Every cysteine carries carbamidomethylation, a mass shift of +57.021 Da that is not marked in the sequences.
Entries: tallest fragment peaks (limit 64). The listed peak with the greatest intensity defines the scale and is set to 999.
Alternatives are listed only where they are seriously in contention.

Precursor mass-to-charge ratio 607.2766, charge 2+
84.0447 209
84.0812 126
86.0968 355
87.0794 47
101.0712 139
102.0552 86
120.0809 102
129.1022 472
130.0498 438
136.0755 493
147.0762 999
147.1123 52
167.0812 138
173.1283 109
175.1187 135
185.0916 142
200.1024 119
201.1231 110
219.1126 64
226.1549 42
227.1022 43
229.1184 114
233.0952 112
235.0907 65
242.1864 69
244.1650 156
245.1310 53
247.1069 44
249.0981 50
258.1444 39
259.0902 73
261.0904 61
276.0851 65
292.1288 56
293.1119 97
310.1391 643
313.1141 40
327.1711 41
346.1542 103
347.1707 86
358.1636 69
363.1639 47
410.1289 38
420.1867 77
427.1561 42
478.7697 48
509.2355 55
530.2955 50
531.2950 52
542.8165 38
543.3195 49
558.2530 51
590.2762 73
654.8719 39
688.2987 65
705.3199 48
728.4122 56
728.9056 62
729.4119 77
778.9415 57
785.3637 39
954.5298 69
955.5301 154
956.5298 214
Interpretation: LDGNSAFAQYQ
Match confidence: 99%
Modified residues: none
Elemental formula: C53H76N14O19
Precursor error: -2.0 ppm
Intensity explained: 55%
Taxon: Nezara viridula
Neutral mass: 1212.539 Da
Residues whose order the peaks leave open: L1-D2, G3-A6, A8-Q9
Fragment annotation: 147.0762 is y1; 310.1391 is y2; 509.2355 is y4; 229.1184 is b2; 558.2530 is b6; 705.3199 is b7; 130.0498 is y1-NH3; 292.1288 is y2-H2O; 293.1119 is y2-NH3; 420.1867 is y3-H2O; 688.2987 is b7-NH3; 201.1231 is a2; 258.1444 is a3; 200.1024 is int AQ; 219.1126 is int AF; 347.1707 is int FAQ; 363.1639 is int AQY; 84.0447 is immonium Q-NH3; 86.0968 is immonium L/I; 101.0712 is immonium Q; 120.0809 is immonium F; 136.0755 is immonium Y

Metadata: Organism(s): Nezara viridula. Proteins were subjected to digestion with trypsin. Acquisition was done on Q Exactive Plus.